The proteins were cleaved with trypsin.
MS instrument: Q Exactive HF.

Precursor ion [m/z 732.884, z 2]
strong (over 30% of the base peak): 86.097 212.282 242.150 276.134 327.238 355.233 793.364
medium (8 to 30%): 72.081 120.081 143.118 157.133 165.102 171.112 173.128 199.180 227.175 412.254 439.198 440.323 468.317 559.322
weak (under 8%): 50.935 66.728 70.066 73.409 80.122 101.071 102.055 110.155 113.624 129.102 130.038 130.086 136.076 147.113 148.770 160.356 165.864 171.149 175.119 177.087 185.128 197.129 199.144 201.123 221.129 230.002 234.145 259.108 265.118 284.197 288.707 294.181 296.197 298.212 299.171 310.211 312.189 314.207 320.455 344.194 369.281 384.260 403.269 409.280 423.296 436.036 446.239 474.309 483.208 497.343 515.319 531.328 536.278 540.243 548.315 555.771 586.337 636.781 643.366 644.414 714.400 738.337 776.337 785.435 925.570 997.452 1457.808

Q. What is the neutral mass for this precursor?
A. Take the m/z, subtract 1.00728, multiply what remains by 2, and you get 1463.753 Da.

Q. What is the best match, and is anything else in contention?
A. GLAIIGFPC[Carbamidomethyl]NQFK [confident]

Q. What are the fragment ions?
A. 70.07 [immonium P], 86.10 [immonium L/I], 101.07 [immonium Q], 120.08 [immonium F], 129.10 [y1-H2O], 130.09 [y1-NH3], 143.12 [a2], 147.11 [y1], 157.13 [int LA-CO], 171.11 [b2], 185.13 [int LA], 199.18 [int II-CO], 227.18 [int II], 242.15 [b3], 284.20 [int IIG], 294.18 [y2], 298.21 [int LAI], 327.24 [a4], 355.23 [b4], 440.32 [a5], 468.32 [b5], 536.28 [y4], 555.77 [y9++], 776.34 [y6-NH3], 793.36 [y6], 997.45 [y8]
Probable co-eluting peptide: FQYTPISLPALSK/2 at m/z 732.91, with 234.15 [y2], 276.13 [b2], 439.20 [b3], 515.32 [y5], 540.24 [b4], 925.57 [y9]